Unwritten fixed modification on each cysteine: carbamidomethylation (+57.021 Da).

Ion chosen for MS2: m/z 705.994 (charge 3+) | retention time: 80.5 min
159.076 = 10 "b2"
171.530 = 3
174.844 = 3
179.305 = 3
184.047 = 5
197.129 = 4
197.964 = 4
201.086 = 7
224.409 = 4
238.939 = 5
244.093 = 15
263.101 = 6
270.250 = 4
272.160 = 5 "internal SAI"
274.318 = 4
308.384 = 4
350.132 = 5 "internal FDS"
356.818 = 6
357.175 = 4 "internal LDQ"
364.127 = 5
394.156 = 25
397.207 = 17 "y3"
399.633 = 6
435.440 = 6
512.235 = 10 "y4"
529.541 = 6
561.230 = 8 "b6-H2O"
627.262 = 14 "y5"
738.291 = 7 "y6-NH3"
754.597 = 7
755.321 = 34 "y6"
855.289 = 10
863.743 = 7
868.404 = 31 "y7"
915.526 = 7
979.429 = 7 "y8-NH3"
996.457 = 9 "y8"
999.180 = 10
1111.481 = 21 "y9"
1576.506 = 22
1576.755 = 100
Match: SAFDSAIAELDQLQDDSYK (highly likely)
Modified residues: none; Elemental formula: C91H138N22O36; Calculated mass: 2114.9644 Da; Bonds covered: 8 of 18; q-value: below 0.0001; Observed mass: 2114.960 Da

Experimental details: Organism(s): Schistosoma mansoni. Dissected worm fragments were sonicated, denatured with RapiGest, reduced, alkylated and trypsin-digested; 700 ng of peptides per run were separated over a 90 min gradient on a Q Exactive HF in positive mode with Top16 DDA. Peptides were produced with trypsin as the protease. The spectra were recorded on Q Exactive HF.